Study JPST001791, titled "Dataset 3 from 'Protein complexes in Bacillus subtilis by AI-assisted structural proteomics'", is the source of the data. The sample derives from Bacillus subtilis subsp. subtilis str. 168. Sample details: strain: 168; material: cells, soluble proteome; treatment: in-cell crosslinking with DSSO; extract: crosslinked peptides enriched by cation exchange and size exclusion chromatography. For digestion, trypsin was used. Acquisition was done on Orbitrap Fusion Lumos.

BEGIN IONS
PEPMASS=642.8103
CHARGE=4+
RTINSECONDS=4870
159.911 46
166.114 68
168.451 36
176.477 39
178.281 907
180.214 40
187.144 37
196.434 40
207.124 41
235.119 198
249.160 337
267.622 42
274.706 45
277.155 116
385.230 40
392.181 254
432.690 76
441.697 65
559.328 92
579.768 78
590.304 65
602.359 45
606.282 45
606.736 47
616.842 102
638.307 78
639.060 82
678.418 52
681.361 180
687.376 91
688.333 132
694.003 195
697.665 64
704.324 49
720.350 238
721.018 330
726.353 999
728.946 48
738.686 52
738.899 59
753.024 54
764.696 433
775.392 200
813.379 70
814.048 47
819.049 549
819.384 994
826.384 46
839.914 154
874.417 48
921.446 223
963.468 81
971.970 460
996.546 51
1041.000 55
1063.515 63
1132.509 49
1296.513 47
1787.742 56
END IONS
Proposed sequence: IYDPHTYEGMEDLVQAFVERR
Match confidence: 99%
PTMs: none
Elemental formula: C114H170N30O36S
Monoisotopic mass: 2567.2115 Da
Error: +0.2 ppm
Intensity explained: 61%
Backbone bonds with an ion: 12 of 20
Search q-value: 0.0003
Protein's organism: Bacillus subtilis
Order not shown by the fragments: G9-M10, D12-F17, V18-E19
Identified fragments:
166.11 y2^2
207.12 int(PH-CO)
235.12 int(PH)
249.16 a2
277.16 b2
392.18 b3
559.33 y4
616.84 y10^2
638.31 prec-H2O^4
681.36 y11^2
694.00 y17^3
726.35 y18^3
764.70 y19^3
775.39 y13^2
819.05 y20^3
819.38 y20^3 13C
839.91 y14^2
921.45 y15^2
971.97 y16^2